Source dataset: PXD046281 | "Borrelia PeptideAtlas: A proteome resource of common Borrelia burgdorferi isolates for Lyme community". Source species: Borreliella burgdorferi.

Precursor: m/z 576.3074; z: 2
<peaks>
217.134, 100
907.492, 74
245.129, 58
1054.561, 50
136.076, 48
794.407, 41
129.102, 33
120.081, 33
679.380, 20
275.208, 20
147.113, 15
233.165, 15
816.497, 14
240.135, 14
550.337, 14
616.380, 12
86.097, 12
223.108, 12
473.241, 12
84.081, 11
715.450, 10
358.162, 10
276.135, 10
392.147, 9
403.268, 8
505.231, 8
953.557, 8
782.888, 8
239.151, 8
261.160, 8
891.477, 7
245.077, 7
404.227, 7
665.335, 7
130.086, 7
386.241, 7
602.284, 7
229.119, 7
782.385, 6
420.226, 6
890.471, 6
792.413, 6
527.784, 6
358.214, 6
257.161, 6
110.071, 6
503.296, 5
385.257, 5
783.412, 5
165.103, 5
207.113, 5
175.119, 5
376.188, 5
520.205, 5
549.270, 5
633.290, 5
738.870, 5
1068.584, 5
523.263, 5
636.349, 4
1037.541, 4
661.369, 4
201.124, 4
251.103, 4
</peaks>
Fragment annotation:
immonium K-NH3: 84.081
immonium L/I: 86.097
y1-H2O+: 129.102
y1-NH3+: 130.086
immonium Y: 136.076
y1+: 147.113
a2+: 217.134
b2+: 245.129
b3+: 358.214
y4+: 503.296
y6+: 794.407
y7-NH3+: 890.471
y7+: 907.492
Top hit: MILYQN[Deamidated]QLK
ID confidence: probable
Not ruled out: MILYQNQ[Deamidated]LK, unlikely
Mods: deamidation on N6
Error: -4.7 ppm
Explained intensity: 47%
Observed mass: 1150.600 Da
Stretches of unproven order: M1-I2, Y4-Q5, N6-L8